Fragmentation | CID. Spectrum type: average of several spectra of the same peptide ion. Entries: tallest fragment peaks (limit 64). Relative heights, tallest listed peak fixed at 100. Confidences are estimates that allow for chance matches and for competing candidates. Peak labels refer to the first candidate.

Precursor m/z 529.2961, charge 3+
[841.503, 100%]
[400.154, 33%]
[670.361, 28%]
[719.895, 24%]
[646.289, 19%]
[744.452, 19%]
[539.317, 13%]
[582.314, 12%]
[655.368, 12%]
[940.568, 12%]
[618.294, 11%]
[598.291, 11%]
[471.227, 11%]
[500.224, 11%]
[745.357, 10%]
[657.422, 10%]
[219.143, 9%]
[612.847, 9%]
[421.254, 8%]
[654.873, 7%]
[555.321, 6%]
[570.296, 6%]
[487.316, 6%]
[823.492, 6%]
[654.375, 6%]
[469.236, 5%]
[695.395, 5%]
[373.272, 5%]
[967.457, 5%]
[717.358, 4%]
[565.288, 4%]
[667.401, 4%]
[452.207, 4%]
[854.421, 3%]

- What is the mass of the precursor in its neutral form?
  It is 1584.866 Da, since (m/z − 1.00728) × 3 gives that value.

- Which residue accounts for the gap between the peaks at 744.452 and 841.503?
  The separation is 97.051, consistent with proline (P) at residue mass 97.053.

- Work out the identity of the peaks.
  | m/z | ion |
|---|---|
| 841.503 | y8 |
| 400.154 | int. DFH |
| 670.361 | y12++ |
| 719.895 | y13++ |
| 646.289 | b5 |
| 744.452 | y7 |
| 539.317 | y10++ |
| 582.314 | int. PSGLNL |
| 940.568 | y9 |
| 618.294 | a5 |
| 598.291 | b11-H2O++ |
| 745.357 | b6 |
| 657.422 | y6 |
| 219.143 | a2 |
| 612.847 | y11++ |
| 421.254 | y8++ |
| 487.316 | y4 |
| 823.492 | y8-H2O |
| 469.236 | int. PSGLN |
| 373.272 | y3 |
| 717.358 | a6 |

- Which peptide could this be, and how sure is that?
  FVDFHVPSGLNLLK (99%)

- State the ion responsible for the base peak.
  The peak at m/z 841.503 is y8: the last 8 residues (PSGLNLLK), charge 1+.

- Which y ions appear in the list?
  y3, y4, y6, y7, y8, y9, y10, y11, y12 and y13.

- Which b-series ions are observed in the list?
  b5 and b6.